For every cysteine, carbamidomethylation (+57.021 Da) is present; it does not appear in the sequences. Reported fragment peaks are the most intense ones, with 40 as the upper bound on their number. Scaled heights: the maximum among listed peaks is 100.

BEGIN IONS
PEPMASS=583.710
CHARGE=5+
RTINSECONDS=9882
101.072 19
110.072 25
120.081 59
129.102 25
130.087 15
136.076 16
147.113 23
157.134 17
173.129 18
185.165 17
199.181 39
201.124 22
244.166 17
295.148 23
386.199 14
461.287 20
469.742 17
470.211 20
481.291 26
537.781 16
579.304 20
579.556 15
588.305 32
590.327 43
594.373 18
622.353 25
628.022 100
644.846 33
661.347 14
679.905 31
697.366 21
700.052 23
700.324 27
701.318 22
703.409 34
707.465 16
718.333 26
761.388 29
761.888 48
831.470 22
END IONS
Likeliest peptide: ANHFFTVTDPRNILLTNEQLESARK
Estimated probability: 99%
Chemical formula: C128H204N38O40
Share of listed intensity explained: 66%
Taxon: Homo sapiens
Precursor neutral mass: 2913.514 Da
Residues the ladder does not order: A1-F4, F5-T6, T8-D9, P10-L14, N17-E18, S22-R24
Ion assignments: 101.072 -> imm Q, 110.072 -> imm H, 120.081 -> imm F, 129.102 -> y1-H2O, 130.087 -> y1-NH3, 147.113 -> y1, 173.129 -> int(TV-CO), 201.124 -> int(TV), 295.148 -> a3, 461.287 -> y4, 470.211 -> b4, 481.291 -> int(PRNI), 537.781 -> y9 2+, 579.304 -> y10-H2O 2+, 588.305 -> y10 2+, 590.327 -> y5, 594.373 -> int(PRNIL), 628.022 -> y16 3+, 644.846 -> y11 2+, 700.052 -> y18 3+, 700.324 -> b6-H2O, 703.409 -> y6, 718.333 -> b6, 831.470 -> y7

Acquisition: Material from Homo sapiens was analysed. Peptides were produced with trypsin as the protease. Ion dissociation was performed by HCD.